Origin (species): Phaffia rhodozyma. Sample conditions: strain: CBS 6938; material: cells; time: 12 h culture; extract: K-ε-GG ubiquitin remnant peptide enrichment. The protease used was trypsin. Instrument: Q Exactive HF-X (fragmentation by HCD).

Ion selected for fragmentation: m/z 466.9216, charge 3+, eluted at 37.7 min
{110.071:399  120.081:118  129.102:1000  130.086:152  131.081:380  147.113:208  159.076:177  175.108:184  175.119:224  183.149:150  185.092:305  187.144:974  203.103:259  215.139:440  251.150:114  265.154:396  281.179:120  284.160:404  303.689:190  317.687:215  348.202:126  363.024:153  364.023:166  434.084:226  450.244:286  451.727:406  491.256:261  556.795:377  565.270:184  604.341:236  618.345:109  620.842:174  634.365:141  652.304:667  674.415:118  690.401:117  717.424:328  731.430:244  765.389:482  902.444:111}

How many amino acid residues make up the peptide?
The peptide has 12 residues.

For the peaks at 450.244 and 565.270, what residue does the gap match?
With a residue mass of 115.027, aspartate (D) matches the gap of 115.026.

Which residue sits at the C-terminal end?
Arginine, R.

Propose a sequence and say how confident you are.
SAKPIHLSDFQR, probability 99%

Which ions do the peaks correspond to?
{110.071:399 [imm(H)]  120.081:118 [imm(F)]  129.102:1000 [?]  130.086:152 [?]  131.081:380 [a2]  147.113:208 [?]  159.076:177 [b2]  175.108:184 [?]  175.119:224 [y1]  183.149:150 [?]  185.092:305 [?]  187.144:974 [?]  203.103:259 [?]  215.139:440 [?]  251.150:114 [?]  265.154:396 [?]  281.179:120 [?]  284.160:404 [?]  303.689:190 [?]  317.687:215 [b6^2]  348.202:126 [PIH internal]  363.024:153 [?]  364.023:166 [?]  434.084:226 [?]  450.244:286 [y3]  451.727:406 [y7^2]  491.256:261 [?]  556.795:377 [y9^2]  565.270:184 [y4]  604.341:236 [?]  618.345:109 [?]  620.842:174 [y10^2]  634.365:141 [b6]  652.304:667 [y5]  674.415:118 [?]  690.401:117 [?]  717.424:328 [?]  731.430:244 [?]  765.389:482 [y6]  902.444:111 [y7]}

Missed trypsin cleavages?
Missed sites: 0.